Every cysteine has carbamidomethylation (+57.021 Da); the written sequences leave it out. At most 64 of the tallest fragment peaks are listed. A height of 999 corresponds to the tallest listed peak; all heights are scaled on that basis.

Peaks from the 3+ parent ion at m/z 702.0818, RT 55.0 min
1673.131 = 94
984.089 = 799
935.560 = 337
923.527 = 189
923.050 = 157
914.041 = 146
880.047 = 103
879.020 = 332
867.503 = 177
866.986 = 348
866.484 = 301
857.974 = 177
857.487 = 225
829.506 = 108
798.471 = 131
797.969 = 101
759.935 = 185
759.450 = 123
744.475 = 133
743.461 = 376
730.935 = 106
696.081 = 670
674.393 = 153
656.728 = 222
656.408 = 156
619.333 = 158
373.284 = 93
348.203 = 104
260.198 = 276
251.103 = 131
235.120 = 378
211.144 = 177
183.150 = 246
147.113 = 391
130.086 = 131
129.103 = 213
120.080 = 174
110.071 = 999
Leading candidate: HPIVGDVRGVGLFIGVDLIK
How sure: 90%
Alternatives: none close
Molecular formula: C98H162N26O25 | Taxon: Homo sapiens
Ions assigned:
y1	147.11
y2	260.20
y3	373.28
y14²⁺	743.46
y17²⁺	879.02
y18²⁺	935.56
y19²⁺	984.09
b2	235.12
b3	348.20
b17²⁺	866.48
y1-H2O	129.10
y1-NH3	130.09
b17-H2O²⁺	857.49
b17-NH3²⁺	857.97
parent-H2O³⁺	696.08
internal PI-CO	183.15
internal PI	211.14
H immonium	110.07
F immonium	120.08
b17²⁺ iso1	866.99

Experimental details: Species: Homo sapiens. The protease used was trypsin. Which fragmentation method? HCD.